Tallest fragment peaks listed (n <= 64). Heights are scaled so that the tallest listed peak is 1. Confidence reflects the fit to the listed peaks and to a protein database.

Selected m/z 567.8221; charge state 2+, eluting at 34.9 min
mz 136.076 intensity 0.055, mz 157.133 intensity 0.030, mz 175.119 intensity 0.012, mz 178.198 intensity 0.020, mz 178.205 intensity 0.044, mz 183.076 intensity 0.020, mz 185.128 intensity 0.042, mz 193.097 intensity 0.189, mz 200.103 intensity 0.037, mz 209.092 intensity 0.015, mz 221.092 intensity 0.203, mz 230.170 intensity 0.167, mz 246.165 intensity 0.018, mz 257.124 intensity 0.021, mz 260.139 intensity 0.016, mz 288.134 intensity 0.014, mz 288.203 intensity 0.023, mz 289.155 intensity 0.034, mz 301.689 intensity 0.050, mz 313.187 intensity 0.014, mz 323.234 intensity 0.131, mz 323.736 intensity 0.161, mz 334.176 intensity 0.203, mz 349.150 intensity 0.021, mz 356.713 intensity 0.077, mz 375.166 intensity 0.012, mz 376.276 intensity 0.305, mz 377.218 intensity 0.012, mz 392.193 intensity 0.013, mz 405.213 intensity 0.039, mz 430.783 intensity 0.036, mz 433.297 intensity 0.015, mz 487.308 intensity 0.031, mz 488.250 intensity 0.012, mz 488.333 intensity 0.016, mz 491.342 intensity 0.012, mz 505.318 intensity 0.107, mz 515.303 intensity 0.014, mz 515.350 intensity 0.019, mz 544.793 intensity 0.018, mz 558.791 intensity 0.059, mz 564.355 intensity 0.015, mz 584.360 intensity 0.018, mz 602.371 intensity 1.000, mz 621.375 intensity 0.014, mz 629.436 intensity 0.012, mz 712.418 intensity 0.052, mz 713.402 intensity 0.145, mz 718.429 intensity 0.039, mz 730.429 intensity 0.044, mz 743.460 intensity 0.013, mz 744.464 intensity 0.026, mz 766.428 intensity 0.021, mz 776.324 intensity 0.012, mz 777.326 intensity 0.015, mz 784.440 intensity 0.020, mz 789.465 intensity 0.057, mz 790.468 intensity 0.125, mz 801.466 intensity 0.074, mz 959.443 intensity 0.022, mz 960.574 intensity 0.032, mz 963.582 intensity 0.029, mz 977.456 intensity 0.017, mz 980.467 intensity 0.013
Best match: GYLAQPEK(+229.16)
Confidence: very high
Molecular formula: C49[13C]4H84N11[15N]O15; Calculated monoisotopic mass: 1133.6284 Da; Precursor mass error: +1.1 ppm; Bond coverage: 6 of 7; Stretches of unproven order: G1-Y2
Assignments: [(376.276, "y1 +K(+229.16)"), (505.318, "y2 +E"), (602.371, "y3 +P"), (730.429, "y4 +Q"), (801.466, "y5 +A"), (221.092, "b2 +GY"), (334.176, "b3 +L"), (405.213, "b4 +A"), (487.308, "y2-18"), (584.360, "y3-18"), (712.418, "y4-18"), (713.402, "y4-17"), (356.713, "y4-18^2+"), (784.440, "y5-17"), (193.097, "a2"), (377.218, "a4"), (157.133, "int(LA-28)"), (185.128, "int(LA)"), (200.103, "int(AQ)"), (313.187, "int(LAQ)"), (136.076, "immonium Y"), (230.170, "tag ion")]

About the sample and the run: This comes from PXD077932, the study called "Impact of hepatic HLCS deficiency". Sampled organism(s): Mus musculus. Experimental condition: run type: fraction series; material: liver; genotype: Hlcs floxed; time: 24 h fasted; tmt mix: eGFP-injected control and iCre-injected Hlcs liver knockout; fraction: 24. Digestion enzyme: trypsin. Peptides were fragmented with HCD and the spectra were recorded on Orbitrap Fusion Lumos.